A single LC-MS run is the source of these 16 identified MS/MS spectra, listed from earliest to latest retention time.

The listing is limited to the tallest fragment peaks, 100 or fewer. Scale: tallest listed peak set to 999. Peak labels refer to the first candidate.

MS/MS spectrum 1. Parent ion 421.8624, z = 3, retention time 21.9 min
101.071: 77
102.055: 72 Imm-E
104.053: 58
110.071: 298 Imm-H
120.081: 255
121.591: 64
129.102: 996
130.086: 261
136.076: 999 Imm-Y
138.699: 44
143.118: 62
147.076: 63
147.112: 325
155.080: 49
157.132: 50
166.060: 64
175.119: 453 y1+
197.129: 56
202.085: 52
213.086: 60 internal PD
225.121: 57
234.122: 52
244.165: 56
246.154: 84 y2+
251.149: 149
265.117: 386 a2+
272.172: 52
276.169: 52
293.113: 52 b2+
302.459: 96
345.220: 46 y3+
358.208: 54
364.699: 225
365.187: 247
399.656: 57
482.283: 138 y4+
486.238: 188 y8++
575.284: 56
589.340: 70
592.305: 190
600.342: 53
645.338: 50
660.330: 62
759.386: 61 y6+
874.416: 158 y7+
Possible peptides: {"YEPDNYHVAR": "99%"}
Calculated monoisotopic mass: 1262.5680 Da

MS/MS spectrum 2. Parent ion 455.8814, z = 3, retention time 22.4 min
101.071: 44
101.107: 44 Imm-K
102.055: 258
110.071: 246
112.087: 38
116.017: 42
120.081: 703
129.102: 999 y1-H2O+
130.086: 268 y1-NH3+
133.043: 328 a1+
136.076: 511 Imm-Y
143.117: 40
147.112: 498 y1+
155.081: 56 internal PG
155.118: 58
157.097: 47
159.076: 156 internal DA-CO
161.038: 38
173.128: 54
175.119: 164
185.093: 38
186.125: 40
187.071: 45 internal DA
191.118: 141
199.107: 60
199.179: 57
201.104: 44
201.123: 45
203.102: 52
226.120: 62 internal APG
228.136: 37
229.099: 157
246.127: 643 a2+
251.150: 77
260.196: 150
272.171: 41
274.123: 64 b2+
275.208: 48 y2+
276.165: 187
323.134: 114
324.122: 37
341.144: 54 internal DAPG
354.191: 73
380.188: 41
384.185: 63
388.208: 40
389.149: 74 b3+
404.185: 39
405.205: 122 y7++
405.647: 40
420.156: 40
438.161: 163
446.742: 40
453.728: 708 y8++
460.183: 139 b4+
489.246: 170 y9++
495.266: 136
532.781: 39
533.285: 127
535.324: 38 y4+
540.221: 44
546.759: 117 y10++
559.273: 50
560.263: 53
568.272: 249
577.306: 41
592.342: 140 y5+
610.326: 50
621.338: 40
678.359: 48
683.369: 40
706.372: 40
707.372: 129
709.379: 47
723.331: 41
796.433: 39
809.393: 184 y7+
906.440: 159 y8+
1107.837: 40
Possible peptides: {"C(cam)LDAPGC(cam)GPYKK": "99%"}
Calculated monoisotopic mass: 1364.6217 Da

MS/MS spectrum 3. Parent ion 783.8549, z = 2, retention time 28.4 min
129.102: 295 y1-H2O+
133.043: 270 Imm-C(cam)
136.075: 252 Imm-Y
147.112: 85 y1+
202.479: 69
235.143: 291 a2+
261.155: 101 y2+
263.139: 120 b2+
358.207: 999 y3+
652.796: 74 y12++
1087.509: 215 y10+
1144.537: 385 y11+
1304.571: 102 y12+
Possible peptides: {"VYC(cam)GPTNAC(cam)SVPNK": "90%"}
Calculated monoisotopic mass: 1565.6966 Da

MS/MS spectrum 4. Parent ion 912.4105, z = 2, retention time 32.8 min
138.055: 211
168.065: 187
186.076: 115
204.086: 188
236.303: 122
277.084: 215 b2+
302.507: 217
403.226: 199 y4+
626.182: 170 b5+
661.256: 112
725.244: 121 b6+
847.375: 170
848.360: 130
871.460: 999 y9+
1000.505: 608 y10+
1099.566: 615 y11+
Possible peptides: {"M(ox)ESM(ox)DVVEPANSVAANK": "90%"}
Calculated monoisotopic mass: 1822.8077 Da

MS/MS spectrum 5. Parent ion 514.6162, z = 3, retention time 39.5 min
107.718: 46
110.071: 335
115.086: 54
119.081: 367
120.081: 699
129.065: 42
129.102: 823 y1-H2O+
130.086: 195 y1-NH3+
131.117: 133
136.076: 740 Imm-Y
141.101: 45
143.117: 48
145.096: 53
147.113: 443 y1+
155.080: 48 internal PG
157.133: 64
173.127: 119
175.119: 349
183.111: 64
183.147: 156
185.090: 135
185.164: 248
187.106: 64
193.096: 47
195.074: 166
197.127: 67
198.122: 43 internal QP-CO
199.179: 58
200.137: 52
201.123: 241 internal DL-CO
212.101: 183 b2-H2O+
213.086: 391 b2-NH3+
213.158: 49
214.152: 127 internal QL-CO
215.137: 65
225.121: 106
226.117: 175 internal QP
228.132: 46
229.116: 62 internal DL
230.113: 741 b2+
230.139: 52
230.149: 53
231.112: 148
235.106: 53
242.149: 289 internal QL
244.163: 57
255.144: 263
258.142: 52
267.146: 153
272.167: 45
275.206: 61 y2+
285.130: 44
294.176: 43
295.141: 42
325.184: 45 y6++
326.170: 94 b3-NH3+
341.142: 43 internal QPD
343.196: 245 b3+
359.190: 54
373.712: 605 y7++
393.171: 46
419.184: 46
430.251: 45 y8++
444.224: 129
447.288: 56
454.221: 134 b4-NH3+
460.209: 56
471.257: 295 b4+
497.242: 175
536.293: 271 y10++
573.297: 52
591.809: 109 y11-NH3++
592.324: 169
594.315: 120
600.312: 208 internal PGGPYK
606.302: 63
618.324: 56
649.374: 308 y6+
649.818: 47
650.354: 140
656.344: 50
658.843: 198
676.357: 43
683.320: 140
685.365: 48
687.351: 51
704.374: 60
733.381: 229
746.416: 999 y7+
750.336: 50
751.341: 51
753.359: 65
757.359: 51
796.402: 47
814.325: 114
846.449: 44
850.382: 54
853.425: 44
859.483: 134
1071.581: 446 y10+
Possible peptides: {"TQLQPDLPGGPYKK": "99%"}
Calculated monoisotopic mass: 1540.8249 Da

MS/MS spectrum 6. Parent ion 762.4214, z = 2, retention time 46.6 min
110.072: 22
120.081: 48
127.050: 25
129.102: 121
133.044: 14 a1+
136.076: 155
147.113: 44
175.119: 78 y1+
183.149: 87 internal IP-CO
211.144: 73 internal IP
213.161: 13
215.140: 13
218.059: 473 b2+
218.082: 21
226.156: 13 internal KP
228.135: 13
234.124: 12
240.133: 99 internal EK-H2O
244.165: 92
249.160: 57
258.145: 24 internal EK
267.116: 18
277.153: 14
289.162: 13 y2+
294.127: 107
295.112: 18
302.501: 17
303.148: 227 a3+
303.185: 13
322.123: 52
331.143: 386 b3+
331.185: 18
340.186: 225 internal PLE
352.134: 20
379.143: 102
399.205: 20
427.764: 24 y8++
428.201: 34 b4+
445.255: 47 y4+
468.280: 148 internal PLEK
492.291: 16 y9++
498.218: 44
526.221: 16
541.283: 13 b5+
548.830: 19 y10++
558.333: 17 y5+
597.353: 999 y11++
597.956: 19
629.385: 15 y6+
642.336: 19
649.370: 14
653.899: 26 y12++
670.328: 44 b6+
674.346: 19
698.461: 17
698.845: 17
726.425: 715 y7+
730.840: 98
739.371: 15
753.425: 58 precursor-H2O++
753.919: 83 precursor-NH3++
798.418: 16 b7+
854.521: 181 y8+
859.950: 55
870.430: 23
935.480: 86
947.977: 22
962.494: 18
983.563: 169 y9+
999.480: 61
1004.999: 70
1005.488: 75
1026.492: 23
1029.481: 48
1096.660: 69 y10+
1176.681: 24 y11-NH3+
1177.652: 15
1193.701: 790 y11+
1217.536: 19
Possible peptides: {"C(cam)GIPLEKPALGVNR": "99%"}
Calculated monoisotopic mass: 1522.8290 Da

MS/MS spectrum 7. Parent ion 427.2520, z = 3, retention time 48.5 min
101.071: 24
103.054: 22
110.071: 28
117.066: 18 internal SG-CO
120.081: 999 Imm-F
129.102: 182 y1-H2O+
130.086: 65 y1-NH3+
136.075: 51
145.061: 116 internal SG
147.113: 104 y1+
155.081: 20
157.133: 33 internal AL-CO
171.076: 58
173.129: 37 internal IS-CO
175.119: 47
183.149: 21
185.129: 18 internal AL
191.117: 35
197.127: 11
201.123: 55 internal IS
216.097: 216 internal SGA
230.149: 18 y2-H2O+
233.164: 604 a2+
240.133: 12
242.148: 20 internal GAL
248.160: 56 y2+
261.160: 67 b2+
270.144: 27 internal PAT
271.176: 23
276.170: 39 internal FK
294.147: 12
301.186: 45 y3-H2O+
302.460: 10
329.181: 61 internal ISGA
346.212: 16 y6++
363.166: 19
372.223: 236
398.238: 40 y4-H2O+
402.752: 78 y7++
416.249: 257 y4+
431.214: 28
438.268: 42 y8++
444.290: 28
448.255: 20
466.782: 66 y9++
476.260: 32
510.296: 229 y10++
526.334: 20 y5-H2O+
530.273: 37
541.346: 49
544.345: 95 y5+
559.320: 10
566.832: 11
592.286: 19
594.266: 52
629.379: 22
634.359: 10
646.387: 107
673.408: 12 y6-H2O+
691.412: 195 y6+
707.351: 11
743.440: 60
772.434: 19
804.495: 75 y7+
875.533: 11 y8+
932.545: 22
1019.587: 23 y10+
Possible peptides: {"FISGALFKPATK": "99%"}
Calculated monoisotopic mass: 1278.7336 Da

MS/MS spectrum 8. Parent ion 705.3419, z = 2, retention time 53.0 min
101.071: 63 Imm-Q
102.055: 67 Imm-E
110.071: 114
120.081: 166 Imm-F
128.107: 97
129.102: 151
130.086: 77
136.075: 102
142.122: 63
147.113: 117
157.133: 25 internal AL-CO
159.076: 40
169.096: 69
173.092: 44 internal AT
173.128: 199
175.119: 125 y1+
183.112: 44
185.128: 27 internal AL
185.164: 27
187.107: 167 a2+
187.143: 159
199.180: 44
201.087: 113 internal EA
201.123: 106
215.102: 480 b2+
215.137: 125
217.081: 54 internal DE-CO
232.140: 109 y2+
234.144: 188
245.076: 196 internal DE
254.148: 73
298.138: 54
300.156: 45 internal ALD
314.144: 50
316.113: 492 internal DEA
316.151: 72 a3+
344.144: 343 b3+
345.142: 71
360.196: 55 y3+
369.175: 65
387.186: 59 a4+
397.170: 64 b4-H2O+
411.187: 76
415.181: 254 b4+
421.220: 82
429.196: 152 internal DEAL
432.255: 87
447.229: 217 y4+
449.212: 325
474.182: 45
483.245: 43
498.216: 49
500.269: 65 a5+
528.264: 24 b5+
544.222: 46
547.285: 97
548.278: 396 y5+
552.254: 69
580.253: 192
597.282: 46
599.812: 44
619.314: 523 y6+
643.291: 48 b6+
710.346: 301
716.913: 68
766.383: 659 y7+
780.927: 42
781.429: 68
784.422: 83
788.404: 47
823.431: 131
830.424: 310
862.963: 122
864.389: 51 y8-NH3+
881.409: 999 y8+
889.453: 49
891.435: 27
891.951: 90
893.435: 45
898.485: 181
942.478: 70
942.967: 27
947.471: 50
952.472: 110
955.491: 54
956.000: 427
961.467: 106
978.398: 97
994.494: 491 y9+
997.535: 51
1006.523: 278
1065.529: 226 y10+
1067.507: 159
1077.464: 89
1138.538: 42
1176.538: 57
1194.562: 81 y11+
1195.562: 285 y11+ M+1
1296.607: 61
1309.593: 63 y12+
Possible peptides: {"VDEALDFATSQGR isolated at M+1": "90%"}
Calculated monoisotopic mass: 1407.6630 Da

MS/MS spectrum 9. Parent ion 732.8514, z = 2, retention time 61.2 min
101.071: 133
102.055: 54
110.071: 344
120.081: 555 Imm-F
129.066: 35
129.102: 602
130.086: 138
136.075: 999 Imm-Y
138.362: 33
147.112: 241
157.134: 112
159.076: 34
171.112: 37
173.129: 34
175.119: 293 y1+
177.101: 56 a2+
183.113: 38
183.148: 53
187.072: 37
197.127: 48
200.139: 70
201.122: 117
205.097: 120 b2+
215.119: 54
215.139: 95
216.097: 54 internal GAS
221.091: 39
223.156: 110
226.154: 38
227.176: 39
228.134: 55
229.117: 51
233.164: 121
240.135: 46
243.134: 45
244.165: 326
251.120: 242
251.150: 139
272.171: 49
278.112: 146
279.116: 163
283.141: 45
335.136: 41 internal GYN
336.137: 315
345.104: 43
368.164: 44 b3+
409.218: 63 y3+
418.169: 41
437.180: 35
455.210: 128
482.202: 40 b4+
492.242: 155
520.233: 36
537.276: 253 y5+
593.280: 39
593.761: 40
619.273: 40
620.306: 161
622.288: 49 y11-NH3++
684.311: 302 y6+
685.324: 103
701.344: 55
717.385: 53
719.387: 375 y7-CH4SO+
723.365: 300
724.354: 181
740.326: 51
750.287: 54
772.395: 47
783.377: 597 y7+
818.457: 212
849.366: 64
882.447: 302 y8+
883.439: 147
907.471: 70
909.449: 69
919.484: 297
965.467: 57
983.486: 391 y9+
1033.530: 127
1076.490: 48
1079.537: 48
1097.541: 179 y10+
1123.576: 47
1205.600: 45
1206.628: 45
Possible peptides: {"FGYNTVVM(ox)GASFR": "99%"}
Calculated monoisotopic mass: 1463.6867 Da

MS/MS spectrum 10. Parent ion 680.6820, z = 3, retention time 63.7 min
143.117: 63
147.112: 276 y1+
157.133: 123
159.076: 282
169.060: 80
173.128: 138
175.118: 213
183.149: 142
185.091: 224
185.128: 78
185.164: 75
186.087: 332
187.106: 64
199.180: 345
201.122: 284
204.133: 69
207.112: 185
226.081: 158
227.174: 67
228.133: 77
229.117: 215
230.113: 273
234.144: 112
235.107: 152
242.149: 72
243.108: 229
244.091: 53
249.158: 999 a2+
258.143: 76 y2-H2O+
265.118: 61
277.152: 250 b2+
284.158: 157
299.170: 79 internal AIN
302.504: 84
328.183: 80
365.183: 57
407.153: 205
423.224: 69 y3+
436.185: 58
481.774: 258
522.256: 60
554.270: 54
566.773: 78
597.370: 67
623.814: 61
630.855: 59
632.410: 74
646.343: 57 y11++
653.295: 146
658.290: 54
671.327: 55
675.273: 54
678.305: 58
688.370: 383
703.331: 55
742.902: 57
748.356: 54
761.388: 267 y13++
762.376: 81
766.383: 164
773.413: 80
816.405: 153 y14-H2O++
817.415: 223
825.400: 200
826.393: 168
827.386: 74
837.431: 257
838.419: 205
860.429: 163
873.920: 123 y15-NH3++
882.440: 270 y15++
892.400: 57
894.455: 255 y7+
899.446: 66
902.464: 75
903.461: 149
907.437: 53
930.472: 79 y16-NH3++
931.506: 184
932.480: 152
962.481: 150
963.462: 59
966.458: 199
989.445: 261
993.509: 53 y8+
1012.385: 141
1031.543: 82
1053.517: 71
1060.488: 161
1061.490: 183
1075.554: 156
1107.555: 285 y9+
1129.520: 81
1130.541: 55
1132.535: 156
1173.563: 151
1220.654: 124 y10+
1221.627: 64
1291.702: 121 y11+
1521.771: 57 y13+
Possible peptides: {"YLNQTEAINVDKDLFEK": "99%"}
Calculated monoisotopic mass: 2039.0211 Da

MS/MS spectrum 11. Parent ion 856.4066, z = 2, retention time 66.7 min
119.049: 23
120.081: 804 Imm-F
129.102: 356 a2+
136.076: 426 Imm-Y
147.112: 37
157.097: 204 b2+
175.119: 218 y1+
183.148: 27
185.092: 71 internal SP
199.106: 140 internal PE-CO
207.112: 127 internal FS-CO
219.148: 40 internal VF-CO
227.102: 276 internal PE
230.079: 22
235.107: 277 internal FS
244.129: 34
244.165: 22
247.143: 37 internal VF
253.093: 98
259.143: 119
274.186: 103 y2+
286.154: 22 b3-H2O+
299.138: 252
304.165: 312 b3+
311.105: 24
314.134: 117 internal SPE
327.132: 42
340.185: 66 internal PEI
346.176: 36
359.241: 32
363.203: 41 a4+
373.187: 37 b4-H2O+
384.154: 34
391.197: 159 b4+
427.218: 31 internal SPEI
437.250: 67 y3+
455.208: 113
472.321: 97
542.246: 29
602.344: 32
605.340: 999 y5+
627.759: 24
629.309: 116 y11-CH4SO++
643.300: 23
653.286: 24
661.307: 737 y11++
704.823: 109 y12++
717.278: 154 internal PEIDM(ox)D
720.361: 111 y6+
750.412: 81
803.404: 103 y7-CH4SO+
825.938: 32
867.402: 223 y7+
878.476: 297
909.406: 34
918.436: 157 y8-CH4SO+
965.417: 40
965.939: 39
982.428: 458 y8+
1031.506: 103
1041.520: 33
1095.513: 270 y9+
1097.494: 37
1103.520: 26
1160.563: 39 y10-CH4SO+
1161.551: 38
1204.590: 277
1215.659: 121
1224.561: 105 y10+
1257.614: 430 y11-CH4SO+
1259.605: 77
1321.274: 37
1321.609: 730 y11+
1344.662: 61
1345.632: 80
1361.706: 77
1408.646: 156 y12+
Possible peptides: {"GVFSPEIDM(ox)DPAYVR": "99%"}
Calculated monoisotopic mass: 1710.7923 Da

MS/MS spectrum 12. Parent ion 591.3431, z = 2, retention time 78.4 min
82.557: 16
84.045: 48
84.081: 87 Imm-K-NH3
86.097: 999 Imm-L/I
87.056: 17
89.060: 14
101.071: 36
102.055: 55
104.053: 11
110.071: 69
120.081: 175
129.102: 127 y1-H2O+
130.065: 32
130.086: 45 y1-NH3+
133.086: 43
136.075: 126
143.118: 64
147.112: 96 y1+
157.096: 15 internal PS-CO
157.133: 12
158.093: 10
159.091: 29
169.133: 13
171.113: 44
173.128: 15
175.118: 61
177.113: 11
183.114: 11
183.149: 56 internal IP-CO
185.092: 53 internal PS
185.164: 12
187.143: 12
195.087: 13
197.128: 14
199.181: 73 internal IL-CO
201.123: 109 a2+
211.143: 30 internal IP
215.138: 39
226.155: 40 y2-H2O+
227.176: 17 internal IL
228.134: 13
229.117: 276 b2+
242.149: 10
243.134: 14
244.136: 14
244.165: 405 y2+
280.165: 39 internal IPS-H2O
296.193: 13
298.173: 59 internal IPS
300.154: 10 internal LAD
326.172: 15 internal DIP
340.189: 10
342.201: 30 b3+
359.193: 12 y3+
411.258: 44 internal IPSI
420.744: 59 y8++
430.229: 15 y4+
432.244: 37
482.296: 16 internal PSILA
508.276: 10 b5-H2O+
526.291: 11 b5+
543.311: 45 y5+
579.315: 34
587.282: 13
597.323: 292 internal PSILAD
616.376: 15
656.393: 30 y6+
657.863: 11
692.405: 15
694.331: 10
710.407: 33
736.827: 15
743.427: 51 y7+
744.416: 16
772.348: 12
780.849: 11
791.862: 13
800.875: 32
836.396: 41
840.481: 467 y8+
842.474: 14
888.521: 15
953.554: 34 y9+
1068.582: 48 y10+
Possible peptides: {"IDIPSILADPK": "99%"}
Calculated monoisotopic mass: 1180.6703 Da

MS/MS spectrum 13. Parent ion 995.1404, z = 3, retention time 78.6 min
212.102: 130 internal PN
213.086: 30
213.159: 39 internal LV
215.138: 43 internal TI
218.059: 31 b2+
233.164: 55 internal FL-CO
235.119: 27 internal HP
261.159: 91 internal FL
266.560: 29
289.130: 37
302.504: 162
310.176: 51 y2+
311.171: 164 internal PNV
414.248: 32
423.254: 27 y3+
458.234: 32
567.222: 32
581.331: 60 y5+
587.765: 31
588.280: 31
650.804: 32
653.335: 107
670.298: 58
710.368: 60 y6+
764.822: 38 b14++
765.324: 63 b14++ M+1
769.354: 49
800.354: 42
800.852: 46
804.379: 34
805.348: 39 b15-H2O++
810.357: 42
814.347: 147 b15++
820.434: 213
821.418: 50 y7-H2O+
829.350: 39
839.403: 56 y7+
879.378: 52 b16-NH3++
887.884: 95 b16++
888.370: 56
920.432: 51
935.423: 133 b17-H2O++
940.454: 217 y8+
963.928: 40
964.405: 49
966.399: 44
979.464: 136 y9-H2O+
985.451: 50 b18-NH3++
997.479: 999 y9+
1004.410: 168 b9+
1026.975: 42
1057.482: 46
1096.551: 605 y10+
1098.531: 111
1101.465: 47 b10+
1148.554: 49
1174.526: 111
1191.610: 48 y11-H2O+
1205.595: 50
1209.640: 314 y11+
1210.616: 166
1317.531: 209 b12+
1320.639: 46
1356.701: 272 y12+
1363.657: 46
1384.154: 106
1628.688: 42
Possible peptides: {"GC(cam)GTC(cam)IAFHPSEPNVFLVGTEEGTIYK": "99%"}
Calculated monoisotopic mass: 2982.3892 Da

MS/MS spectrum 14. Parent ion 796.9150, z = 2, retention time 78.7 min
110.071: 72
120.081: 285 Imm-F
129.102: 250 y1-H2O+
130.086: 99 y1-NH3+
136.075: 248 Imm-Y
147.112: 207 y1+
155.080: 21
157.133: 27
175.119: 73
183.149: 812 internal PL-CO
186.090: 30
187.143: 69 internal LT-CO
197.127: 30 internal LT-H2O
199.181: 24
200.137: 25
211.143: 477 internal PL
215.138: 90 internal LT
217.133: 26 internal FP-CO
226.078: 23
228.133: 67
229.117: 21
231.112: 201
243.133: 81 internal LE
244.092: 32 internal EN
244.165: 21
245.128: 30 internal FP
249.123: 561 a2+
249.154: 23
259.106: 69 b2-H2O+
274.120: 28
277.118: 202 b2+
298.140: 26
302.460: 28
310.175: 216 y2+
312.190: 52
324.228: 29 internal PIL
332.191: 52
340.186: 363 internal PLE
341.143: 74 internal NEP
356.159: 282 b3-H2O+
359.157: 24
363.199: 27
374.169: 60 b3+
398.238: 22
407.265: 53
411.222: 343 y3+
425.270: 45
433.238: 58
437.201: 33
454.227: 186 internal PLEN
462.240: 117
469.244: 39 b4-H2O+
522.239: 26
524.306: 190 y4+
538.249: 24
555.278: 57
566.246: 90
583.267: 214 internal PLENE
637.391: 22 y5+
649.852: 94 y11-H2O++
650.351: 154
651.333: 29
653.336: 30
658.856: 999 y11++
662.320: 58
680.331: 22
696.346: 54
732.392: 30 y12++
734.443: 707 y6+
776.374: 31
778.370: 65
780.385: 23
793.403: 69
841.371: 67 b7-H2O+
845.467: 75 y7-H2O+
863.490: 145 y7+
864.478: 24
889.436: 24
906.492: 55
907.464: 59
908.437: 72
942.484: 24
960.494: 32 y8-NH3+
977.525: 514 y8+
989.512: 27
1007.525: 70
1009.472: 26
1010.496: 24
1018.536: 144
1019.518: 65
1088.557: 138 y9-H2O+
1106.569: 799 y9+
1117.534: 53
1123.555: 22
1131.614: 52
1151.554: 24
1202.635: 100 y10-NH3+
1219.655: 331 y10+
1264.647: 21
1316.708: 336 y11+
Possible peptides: {"EFPLENEPILTYK": "99%"}
Calculated monoisotopic mass: 1591.8134 Da

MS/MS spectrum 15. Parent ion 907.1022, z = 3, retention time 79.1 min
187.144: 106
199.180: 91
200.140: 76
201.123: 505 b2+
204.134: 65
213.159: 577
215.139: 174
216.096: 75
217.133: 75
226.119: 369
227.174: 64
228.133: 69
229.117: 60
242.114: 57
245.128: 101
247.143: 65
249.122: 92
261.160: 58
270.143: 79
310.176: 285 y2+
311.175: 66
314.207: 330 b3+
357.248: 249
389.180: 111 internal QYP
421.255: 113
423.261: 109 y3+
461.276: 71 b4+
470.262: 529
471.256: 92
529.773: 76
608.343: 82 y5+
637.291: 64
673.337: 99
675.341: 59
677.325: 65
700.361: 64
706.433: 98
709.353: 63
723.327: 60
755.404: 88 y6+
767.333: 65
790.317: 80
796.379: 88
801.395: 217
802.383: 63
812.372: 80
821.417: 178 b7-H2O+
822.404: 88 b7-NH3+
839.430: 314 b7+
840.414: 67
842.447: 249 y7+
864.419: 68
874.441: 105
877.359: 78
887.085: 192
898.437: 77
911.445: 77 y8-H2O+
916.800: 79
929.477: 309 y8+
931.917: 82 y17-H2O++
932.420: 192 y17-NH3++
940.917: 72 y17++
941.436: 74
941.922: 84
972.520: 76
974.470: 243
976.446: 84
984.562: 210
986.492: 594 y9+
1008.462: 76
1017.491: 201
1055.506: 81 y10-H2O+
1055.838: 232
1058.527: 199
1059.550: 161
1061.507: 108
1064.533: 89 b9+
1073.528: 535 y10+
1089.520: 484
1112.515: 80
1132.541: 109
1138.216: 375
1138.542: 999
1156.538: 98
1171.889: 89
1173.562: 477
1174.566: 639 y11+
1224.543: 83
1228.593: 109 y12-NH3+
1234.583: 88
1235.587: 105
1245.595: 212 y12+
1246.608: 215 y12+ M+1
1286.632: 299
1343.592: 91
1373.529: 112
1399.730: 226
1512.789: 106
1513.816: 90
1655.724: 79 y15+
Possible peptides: {"TVLFSQYPQYSC(cam)ATSGSSFNAIYK": "90%"}
Calculated monoisotopic mass: 2718.2636 Da

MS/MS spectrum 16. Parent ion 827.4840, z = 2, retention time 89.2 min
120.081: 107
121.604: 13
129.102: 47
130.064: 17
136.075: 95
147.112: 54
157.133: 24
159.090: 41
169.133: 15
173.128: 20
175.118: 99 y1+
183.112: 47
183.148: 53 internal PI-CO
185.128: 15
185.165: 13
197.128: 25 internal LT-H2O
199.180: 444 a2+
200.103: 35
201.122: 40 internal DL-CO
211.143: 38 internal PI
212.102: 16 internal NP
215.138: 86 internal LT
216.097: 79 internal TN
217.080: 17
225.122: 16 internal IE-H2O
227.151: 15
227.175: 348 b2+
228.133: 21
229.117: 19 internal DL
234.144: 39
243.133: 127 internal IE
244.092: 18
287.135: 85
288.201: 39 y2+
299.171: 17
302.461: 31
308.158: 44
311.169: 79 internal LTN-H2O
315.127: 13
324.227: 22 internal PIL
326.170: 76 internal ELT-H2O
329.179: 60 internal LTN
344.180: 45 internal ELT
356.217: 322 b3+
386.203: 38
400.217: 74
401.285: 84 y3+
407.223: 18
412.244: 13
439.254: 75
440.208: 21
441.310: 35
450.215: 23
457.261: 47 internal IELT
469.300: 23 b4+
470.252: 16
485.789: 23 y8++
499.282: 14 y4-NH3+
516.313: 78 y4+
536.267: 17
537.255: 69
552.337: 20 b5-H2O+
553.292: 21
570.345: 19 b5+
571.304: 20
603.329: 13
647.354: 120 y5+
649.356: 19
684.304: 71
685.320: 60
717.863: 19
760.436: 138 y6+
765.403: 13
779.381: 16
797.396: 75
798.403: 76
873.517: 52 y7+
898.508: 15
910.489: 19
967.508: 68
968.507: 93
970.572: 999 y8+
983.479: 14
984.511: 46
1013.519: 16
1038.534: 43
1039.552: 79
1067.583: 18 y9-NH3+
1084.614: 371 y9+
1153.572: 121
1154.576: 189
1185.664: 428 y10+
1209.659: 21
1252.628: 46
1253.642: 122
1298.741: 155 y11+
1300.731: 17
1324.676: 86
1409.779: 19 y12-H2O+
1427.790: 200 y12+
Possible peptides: {"LIELTNPILMDLIR": "99%"}
Calculated monoisotopic mass: 1652.9535 Da

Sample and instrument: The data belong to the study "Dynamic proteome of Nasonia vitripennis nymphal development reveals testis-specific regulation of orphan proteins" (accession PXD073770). This sample is of Nasonia vitripennis origin. Protein cleavage by trypsin. Instrument: Q Exactive HF.